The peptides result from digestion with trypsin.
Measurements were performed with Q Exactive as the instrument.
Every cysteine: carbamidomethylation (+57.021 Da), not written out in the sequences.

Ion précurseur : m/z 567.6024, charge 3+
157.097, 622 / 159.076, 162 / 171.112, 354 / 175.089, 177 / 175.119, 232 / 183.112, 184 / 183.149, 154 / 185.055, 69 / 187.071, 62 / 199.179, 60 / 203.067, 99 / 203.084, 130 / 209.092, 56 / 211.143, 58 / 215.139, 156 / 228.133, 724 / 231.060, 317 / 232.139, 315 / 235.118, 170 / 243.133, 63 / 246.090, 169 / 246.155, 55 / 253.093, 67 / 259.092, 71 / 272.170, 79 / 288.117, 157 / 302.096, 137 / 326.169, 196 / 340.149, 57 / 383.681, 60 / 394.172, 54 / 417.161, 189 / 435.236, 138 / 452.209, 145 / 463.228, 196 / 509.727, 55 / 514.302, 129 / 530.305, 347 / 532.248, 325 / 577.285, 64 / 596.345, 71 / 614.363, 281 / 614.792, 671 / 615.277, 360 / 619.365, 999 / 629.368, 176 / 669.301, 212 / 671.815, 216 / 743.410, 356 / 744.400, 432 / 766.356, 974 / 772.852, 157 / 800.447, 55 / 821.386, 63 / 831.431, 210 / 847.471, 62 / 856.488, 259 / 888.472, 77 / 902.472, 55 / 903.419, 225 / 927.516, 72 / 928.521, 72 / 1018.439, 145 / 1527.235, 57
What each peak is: -
Peptide: no confident match